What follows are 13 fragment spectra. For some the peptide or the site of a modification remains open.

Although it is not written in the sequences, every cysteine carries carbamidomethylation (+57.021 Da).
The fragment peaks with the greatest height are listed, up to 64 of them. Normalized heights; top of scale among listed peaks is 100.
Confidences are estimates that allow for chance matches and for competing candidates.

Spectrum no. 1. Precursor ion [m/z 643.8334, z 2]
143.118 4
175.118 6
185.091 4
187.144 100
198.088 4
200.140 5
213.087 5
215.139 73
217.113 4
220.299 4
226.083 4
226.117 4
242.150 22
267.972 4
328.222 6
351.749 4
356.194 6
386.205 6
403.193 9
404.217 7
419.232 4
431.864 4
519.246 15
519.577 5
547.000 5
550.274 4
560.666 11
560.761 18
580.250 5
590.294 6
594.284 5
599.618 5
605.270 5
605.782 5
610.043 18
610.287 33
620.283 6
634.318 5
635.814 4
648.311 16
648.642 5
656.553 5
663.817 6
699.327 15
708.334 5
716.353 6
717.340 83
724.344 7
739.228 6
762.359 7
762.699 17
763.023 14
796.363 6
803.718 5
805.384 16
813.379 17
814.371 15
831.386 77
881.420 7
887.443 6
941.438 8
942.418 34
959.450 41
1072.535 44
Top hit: TIIQNPTDQQ[Deamidated]K, 55%; else TIIQNPTDQ[Deamidated]QK, 40%
Peak assignments, assuming the first: {"a2": 187.144, "y6": 717.340, "y7": 831.386, "b2": 215.139, "y9": 1072.535, "y8": 959.450, "y8-NH3": 942.418, "int IQ": 242.150, "y7-H2O": 813.379, "y6-H2O": 699.327, "y7-NH3": 814.371, "y4": 519.246, "y8-H2O": 941.438, "y3": 404.217, "int IQN": 356.194, "y5": 620.283, "y3-H2O": 386.205, "b3": 328.222}

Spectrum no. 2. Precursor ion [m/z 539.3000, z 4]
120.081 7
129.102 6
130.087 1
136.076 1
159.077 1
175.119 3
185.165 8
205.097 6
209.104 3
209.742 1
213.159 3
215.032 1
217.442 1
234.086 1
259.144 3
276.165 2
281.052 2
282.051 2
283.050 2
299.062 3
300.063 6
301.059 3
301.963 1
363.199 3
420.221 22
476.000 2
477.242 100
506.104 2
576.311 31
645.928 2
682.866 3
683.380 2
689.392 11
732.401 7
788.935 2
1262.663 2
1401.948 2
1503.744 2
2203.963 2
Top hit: DAKMDKAKIHDIVLVGGSTR, 90%
Peak assignments: {"y5": 477.242, "y6": 576.311, "y4": 420.221, "y7": 689.392, "int IV-CO": 185.165, "int IV": 213.159, "y2-NH3": 259.144, "y1": 175.119, "y3": 363.199, "y2": 276.165, "a2": 159.077}

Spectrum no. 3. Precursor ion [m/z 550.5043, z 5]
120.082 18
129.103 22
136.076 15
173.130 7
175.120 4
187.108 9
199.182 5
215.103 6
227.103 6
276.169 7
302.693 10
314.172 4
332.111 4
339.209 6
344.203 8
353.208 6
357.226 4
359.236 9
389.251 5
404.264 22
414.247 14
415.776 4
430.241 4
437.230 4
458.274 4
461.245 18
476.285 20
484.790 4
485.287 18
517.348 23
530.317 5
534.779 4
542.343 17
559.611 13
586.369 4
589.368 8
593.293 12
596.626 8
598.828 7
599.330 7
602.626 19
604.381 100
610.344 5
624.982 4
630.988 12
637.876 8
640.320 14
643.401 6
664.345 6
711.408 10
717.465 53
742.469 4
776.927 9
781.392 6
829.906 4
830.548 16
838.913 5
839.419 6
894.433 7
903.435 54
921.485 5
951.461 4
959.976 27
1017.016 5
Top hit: RSLGKYTDFKMFSDEILLSLTRK, 99%
Peak assignments: {"y5": 604.381, "b15^2": 903.435, "y6": 717.465, "b16^2": 959.976, "y4": 517.348, "y3": 404.264, "y1-H2O": 129.103, "b15^3": 602.626, "b8^2": 461.245, "immonium F": 120.082, "b5": 542.343, "y7": 830.548, "immonium Y": 136.076, "b16^3": 640.320, "b4": 414.247, "b14^3": 559.611, "y5^2": 302.693, "y12^2": 711.408, "y13^2": 776.927, "y6^2": 359.236, "y11^2": 637.876, "b6-H2O^2": 344.203, "b15-H2O^2": 894.433, "b10^2 M+1": 599.330, "int FK": 276.169, "b10^2": 598.828, "b11^2": 664.345, "b14^2 M+1": 839.419, "b6^2": 353.208, "b13^2": 781.392, "b8": 921.485, "b14^2": 838.913, "b16-NH3^2": 951.461, "int SDE": 332.111, "b9^2": 534.779, "y7^2": 415.776, "int SLTR": 458.274, "b3": 357.226, "b14-H2O^2": 829.906, "y5-H2O": 586.369}

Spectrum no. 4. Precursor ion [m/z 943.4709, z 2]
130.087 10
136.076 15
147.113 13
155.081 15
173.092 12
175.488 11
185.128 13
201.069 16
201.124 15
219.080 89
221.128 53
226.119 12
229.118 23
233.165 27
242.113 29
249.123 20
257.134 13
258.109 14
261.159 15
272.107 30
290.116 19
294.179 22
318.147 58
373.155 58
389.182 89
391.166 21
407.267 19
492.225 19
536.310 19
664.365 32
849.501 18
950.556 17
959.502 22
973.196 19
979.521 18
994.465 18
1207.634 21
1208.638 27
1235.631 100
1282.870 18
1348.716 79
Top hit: MSATFIGN[Deamidated]NTAIQELFK, 50%; else MSATFIGNN[Deamidated]TAIQELFK, 50%
Peak assignments, assuming the first: {"y11": 1235.631, "b2": 219.080, "y12": 1348.716, "b4-H2O": 373.155, "int TF-CO": 221.128, "y5": 664.365, "b3-H2O": 272.107, "int FI-CO": 233.165, "y2": 294.179, "b4": 391.166, "int TF": 249.123, "b3": 290.116, "y4": 536.310, "y3": 407.267, "b2-H2O": 201.069, "int FI": 261.159, "int AT-H2O": 155.081, "int QE": 258.109, "int AI": 185.128, "y1": 147.113, "int AT": 173.092, "y1-NH3": 130.087}

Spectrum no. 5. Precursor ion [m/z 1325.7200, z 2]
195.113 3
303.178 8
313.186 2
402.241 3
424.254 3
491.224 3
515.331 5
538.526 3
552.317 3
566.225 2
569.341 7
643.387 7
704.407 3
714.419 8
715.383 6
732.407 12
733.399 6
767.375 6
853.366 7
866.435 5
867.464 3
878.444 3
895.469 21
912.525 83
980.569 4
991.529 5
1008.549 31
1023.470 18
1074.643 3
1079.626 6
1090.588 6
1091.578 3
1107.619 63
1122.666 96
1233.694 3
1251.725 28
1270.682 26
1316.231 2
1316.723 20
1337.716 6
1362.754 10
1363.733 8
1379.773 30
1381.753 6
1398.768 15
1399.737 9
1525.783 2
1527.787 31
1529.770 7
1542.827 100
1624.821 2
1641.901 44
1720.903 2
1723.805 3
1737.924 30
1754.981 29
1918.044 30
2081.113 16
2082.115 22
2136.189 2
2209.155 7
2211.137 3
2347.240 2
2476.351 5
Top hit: KLAQQYYLVYQEPIPTAQLVQR as its M+1 isotope, 90%
Peak assignments: {"y13": 1542.827, "y10": 1122.666, "y8": 912.525, "b9": 1107.619, "y14": 1641.901, "b12": 1527.787, "b8": 1008.549, "y16": 1918.044, "y12": 1379.773, "b14": 1737.924, "y15": 1754.981, "y11": 1251.725, "b10": 1270.682, "y17 M+1": 2082.115, "b7": 895.469, "p-NH3^2": 1316.723, "y17": 2081.113, "b6": 732.407, "y12-NH3": 1362.754, "y6": 714.419, "y2": 303.178, "b5": 569.341, "y18": 2209.155, "y5": 643.387, "b9-NH3": 1090.588, "b6-NH3": 715.383, "a9": 1079.626, "b8-NH3": 991.529, "y4": 515.331, "y3": 402.241, "b7-NH3": 878.444, "y11-H2O": 1233.694, "a6": 704.407, "b5-NH3": 552.317, "int AQQY": 491.224, "b4-NH3": 424.254, "b20": 2347.240, "p-H2O^2": 1316.231, "b14-NH3": 1720.903, "y13-NH3": 1525.783, "b13": 1624.821, "int LAQ": 313.186}

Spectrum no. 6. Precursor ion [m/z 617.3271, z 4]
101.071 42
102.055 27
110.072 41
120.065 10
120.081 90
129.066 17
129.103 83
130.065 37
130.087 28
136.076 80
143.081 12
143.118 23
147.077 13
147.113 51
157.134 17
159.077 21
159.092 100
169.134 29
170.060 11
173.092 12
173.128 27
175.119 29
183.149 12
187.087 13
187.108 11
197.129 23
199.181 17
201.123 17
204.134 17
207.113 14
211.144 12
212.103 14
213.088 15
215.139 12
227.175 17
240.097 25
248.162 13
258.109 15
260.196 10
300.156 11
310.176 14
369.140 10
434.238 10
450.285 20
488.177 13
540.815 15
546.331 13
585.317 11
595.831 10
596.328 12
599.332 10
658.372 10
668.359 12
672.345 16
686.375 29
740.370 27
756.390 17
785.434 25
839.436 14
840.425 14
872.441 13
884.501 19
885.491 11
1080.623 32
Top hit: KLDVETWQQEQPVVLHTWTK as its M+1 isotope, 90%
Peak assignments: {"immonium W": 159.092, "y1-H2O": 129.103, "y1": 147.113, "immonium Q": 101.071, "immonium H": 110.072, "y9": 1080.623, "b6": 686.375, "y1-NH3": 130.087, "immonium E": 102.055, "y6": 785.434, "y7": 884.501, "y5": 672.345, "y9^2": 540.815, "y2": 248.162, "b7": 872.441, "y10-NH3^2": 596.328, "b6-H2O": 668.359, "b5": 585.317, "y10-H2O^2": 595.831, "y3": 434.238}

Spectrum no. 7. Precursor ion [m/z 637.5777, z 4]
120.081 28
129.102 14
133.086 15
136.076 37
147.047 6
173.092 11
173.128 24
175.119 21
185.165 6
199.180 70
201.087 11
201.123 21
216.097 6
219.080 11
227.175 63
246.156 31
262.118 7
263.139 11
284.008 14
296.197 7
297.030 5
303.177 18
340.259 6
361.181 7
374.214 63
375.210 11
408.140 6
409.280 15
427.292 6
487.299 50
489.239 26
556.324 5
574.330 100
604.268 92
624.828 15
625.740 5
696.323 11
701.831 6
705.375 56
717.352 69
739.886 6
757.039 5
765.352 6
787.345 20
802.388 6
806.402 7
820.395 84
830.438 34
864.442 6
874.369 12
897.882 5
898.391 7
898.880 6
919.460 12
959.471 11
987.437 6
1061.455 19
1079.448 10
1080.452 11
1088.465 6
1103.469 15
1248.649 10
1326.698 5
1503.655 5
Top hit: LLISLSQGNRDESTNVDMSLAQR, 99%
Peak assignments: {"y5": 574.330, "y7": 820.395, "a2": 199.180, "b2": 227.175, "y3": 374.214, "y6": 705.375, "y4": 487.299, "int IS-CO": 173.128, "y1": 175.119, "int IS": 201.123, "y2": 303.177, "b4-H2O": 409.280, "y8": 919.460, "int MS": 219.080, "b15-NH3^2": 806.402, "int SQ": 216.097, "b4": 427.292, "b3": 340.259, "y7-H2O": 802.388, "b16^2": 864.442, "y5-H2O": 556.324, "b12": 1326.698}

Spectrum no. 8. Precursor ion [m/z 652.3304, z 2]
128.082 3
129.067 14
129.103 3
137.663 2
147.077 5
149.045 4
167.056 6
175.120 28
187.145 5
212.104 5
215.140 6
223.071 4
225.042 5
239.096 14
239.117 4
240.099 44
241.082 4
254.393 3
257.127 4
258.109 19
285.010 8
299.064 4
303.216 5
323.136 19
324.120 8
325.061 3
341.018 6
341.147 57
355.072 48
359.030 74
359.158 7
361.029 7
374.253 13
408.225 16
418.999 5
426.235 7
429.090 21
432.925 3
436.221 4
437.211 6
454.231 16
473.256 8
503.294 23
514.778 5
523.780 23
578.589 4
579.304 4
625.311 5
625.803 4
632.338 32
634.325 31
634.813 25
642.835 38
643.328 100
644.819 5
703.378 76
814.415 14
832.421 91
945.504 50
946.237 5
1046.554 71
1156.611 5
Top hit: Q[Deamidated]QTLEAEEAKR, 70%; else QQ[Deamidated]TLEAEEAKR, 25%
Peak assignments, assuming the first: {"p-H2O^2": 643.328, "y7": 832.421, "y6": 703.378, "y9": 1046.554, "b3-H2O": 341.147, "y8": 945.504, "b2-H2O": 240.099, "y5": 632.338, "y1": 175.120, "y4": 503.294, "y9^2": 523.780, "b2": 258.109, "b4-H2O": 454.231, "y7-H2O": 814.415, "y3": 374.253, "y8^2": 473.256, "b3": 359.158, "int TL": 215.140, "y2": 303.216, "y9-H2O^2": 514.778, "y10-H2O": 1156.611, "int TL-CO": 187.145, "b2-NH3": 241.082}

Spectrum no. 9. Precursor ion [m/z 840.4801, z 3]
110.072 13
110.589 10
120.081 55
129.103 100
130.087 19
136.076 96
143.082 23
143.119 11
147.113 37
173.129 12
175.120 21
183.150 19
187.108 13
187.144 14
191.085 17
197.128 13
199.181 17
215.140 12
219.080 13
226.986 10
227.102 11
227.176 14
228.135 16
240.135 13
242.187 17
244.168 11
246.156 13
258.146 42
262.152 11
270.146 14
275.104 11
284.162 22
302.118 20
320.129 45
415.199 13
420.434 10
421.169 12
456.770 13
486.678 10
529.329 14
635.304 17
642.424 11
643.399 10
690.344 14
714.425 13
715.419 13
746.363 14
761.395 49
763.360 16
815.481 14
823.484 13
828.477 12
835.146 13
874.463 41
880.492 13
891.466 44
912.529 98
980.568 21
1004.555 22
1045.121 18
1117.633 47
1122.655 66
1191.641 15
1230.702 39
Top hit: SMTLKEAIKSSLIILKQVMEEK, 99%
Peak assignments: {"y1-H2O": 129.103, "b20^2": 1122.655, "b7": 761.395, "y9": 1117.633, "b3": 320.129, "y7": 891.466, "y2-H2O": 258.146, "b8": 874.463, "y10": 1230.702, "y1": 147.113, "y8": 1004.555, "b3-H2O": 302.118, "y1-NH3": 130.087, "a2": 191.085, "y5": 635.304, "y6": 763.360, "b6": 690.344, "b2": 219.080, "b4-H2O": 415.199, "y14^2": 823.484}

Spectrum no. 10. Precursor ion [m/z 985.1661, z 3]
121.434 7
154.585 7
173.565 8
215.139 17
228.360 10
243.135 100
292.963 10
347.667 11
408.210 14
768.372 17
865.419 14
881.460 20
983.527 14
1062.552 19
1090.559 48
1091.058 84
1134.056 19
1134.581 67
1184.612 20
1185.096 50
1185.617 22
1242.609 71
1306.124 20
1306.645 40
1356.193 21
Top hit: IEVQDTSGGTTALRPSASTQ[Deamidated]ALSSSVSSSK, 85%; else anything else, 15%
Peak assignments: {"b2": 243.135, "y23^2": 1091.058, "y26^2": 1242.609, "y24^2": 1134.581, "y25^2": 1185.096, "y27^2": 1306.645, "y28^2": 1356.193, "y9": 881.460, "y22^2": 1062.552, "a2": 215.139, "y8": 768.372, "y20^2": 983.527, "y4": 408.210}

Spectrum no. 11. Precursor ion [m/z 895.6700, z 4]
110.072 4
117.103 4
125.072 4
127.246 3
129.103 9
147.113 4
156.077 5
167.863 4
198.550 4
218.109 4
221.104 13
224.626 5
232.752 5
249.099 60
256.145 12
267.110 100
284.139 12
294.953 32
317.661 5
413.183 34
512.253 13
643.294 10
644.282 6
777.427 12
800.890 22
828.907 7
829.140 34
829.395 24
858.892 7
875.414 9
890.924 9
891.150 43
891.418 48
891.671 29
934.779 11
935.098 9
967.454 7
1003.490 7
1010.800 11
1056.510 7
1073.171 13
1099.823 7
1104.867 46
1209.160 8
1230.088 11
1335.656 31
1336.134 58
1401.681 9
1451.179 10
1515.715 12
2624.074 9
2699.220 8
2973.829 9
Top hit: EHPWEVMPDLYFYRDPEEIEKEEQAAAEK as its M+1 isotope, 90%
Peak assignments: {"b2": 267.110, "b2-H2O": 249.099, "y27^3": 1104.867, "p-NH3^4": 891.150, "int PWE": 413.183, "y22^2": 1335.656, "y14^2": 800.890, "int PWEV": 512.253, "int PWEVM": 643.294, "p-H2O^4": 890.924, "y1-H2O": 129.103, "y8": 875.414, "y9": 1003.490, "y24^3": 967.454, "y1": 147.113, "immonium H": 110.072}

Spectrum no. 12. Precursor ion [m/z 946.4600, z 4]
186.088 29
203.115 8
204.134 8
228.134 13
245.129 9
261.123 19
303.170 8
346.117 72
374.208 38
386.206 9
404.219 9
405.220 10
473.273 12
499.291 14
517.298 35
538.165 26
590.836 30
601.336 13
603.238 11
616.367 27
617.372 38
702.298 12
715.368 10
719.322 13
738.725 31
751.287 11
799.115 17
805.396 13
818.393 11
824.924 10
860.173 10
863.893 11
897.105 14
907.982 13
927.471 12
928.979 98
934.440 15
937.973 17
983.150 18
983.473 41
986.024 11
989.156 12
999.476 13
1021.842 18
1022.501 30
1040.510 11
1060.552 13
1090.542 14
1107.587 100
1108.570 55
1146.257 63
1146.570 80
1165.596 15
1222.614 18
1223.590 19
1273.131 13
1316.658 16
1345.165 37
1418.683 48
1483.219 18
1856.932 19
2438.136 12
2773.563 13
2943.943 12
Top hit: ANCPYIVQFGSTDDPFLPWKEQQEVADRLETK as its M+1 isotope, 55%; else ANCPYIVQ[Deamidated]FGSTDDPFLPWKEQQEVADRLETK, 30%
Peak assignments, assuming the first: {"y18^2": 1107.587, "y15^2": 928.979, "b3": 346.117, "y29^3": 1146.257, "y24^2": 1418.683, "int PYI": 374.208, "y23^2": 1345.165, "y18^3": 738.725, "b2": 186.088, "int PY": 261.123, "y15": 1856.932, "y26^3": 1021.842, "y20^2": 1222.614, "y11": 1316.658, "y23^3": 897.105, "int VQ": 228.134, "b6": 719.322, "y21^2": 1273.131, "y9": 1060.552, "int PYIVQ": 601.336, "b6-NH3": 702.298, "int PYIV": 473.273, "b7": 818.393, "int KEQ": 386.206, "int PF": 245.129}

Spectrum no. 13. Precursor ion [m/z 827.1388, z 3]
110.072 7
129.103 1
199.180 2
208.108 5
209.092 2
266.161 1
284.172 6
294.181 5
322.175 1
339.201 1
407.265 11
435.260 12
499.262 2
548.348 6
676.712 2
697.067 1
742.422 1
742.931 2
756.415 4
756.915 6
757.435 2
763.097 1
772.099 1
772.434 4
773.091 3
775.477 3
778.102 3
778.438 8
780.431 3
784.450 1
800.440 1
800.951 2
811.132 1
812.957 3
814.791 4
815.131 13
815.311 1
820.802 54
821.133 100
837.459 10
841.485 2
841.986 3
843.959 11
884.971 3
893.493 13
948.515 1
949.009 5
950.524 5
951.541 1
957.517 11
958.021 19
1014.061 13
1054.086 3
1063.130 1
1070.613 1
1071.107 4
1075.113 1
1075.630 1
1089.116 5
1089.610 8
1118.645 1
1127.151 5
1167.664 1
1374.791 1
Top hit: QPLLLQVSVQREHLGPLASGAHK as its M+1 isotope, 90%
Peak assignments: {"p-NH3^3": 821.133, "p-H2O^3": 820.802, "y18^2 M+1": 958.021, "y17^2": 893.493, "y19^2": 1014.061, "b4-NH3": 435.260, "y16^2": 843.959, "y18^2": 957.517, "y9": 837.459, "b10-NH3": 1089.610, "immonium H": 110.072, "b5-NH3": 548.348, "b13-NH3^2 M+1": 756.915, "y2": 284.172, "b21-H2O^2": 1089.116, "y21^2": 1127.151, "y18-NH3^2": 949.009, "y10": 950.524, "b2-H2O": 208.108, "b13-NH3^2": 756.415, "y20^2 M+1": 1071.107, "b14-NH3^2": 812.957, "y8": 780.431, "b20-NH3^2": 1054.086, "b15-NH3^2 M+1": 841.986, "b7-NH3": 775.477, "y17-NH3^2": 884.971, "b15-NH3^2": 841.485, "b2-NH3": 209.092, "y5": 499.262, "y20^2": 1070.613, "y2-H2O": 266.161, "b3-NH3": 322.175, "b12-NH3": 1374.791, "y1-H2O": 129.103, "y15^2": 800.440, "y18-H2O^2": 948.515, "y21-NH3^2": 1118.645, "b3": 339.201}

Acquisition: The material is from Homo sapiens. Peptides were generated by digestion with trypsin. The experiment used HCD for fragmentation.